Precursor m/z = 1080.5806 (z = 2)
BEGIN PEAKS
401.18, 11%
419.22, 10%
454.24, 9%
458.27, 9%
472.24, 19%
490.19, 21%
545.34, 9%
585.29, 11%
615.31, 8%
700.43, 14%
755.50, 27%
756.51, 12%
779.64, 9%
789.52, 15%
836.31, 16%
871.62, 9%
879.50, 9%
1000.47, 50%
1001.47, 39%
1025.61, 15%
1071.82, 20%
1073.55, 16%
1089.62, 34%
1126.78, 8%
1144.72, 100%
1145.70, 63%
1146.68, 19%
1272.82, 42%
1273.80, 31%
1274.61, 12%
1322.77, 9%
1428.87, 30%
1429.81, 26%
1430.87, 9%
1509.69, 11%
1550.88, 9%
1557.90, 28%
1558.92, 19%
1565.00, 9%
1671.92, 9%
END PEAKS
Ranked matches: {"STTEAIQ(+0.98)GVKPYEPLSLLGR": "95%"}
Modified residues: deamidation on Q7
Formula: C96H158N24O32
Theoretical neutral mass: 2159.1474 Da
Error: -0.3 ppm
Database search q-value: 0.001
Neutral mass: 2159.147 Da
Matched peaks: 458.27 = y4, 545.34 = y5, 755.50 = y7, 1144.72 = y10, 1272.82 = y11, 1428.87 = y13, 1557.90 = y14, 779.64 = y14²⁺, 836.31 = y15²⁺, 871.62 = y16²⁺, 419.22 = b4, 490.19 = b5, 789.52 = b8, 401.18 = b4-H2O, 472.24 = b5-H2O, 585.29 = b6-H2O, 1071.82 = parent-H2O²⁺, 756.51 = y7 isotope, 1145.70 = y10 isotope, 1273.80 = y11 isotope, 1429.81 = y13 isotope, 1558.92 = y14 isotope

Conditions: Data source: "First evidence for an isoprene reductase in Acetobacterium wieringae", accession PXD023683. Sample conditions: organism: enrichment culture (Acetobacterium wieringae and Comamonas sp.); material: cells; medium: H2/bicarbonate minimal medium; treatment: no isoprene; time: 10 days. Digestion of the proteins employed trypsin. Mass spectrometer Orbitrap Fusion Lumos, fragmentation HCD. Fragments were measured at unit resolution, so match them within 0.5 m/z.